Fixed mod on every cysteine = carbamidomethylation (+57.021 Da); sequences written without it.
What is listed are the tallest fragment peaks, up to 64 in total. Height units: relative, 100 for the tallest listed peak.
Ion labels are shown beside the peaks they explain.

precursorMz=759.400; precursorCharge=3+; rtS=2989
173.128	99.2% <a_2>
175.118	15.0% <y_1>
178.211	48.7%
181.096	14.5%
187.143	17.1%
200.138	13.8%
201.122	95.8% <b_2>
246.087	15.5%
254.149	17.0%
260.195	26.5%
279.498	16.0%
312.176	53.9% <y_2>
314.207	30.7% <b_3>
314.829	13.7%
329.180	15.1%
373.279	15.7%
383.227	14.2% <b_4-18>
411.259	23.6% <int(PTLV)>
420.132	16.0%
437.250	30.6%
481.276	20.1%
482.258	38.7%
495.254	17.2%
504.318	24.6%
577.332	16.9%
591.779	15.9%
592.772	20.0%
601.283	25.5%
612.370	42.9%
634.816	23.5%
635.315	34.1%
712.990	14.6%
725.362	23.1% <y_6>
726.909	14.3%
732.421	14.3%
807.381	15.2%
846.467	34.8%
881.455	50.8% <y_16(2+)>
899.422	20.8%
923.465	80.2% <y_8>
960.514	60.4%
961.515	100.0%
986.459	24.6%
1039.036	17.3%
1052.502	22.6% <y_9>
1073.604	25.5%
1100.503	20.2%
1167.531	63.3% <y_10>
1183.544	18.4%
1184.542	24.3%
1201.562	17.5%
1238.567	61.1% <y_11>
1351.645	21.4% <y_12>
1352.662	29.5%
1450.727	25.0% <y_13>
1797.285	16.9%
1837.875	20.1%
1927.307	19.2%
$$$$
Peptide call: SLISNPTLVLADEPTANLDHR
Posterior probability: 99%
Mods: none
Molecular formula: C98H162N28O34
Monoisotopic mass: 2275.1808 Da
Species: Mycolicibacterium smegmatis
Order not fixed by the main ion series: S1-L2, S4-N5, P6-L8, P14-T15, A16-D19

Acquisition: Species of origin: Mycolicibacterium smegmatis. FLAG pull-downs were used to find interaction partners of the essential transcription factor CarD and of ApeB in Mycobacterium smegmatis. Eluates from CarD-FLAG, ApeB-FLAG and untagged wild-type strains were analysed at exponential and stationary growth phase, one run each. Conditions of this sample: material: cells; genotype: wild type (untagged); time: stationary phase (24 h); medium: Middlebrook 7H9 with 0.2% glycerol and 0.05% Tween 80; extract: anti-FLAG immunoprecipitation eluate. Digestion protease: trypsin. How were the spectra acquired? On Orbitrap Fusion Lumos, using HCD.